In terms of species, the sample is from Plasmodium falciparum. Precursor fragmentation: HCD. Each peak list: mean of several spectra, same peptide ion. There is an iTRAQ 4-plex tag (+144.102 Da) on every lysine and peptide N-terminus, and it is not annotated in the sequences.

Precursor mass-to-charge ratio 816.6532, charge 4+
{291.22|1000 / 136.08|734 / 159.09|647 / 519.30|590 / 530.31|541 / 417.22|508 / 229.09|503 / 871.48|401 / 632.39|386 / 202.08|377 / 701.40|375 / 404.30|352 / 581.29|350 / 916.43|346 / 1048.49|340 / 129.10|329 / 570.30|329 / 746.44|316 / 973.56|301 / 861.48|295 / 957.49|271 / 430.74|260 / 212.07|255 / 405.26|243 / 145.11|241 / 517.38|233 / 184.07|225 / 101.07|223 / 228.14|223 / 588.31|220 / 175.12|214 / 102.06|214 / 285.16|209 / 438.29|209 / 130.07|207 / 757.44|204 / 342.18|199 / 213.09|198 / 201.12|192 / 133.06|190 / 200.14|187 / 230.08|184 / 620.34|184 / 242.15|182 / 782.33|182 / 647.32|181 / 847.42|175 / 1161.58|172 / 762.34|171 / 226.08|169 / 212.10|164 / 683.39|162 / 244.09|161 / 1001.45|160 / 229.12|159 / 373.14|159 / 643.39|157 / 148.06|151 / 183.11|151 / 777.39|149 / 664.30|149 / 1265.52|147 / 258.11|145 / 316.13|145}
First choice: NNFVNNSNLVNSNVEDVNNFNNIINQR
Conf.: 0.90
Modifications: only the fixed ones; Elemental formula: C134[13C]3H215N44[15N]O48; Explained intensity: 19%
Peak assignments: 101.07: immonium Q; 102.06: immonium E; 145.11: cleaved tag; 175.12: y1; 417.22: y3; 530.31: y4; 643.39: y5; 757.44: y6; 847.42: b6; 871.48: y7; 1048.49: b8; 1161.58: b9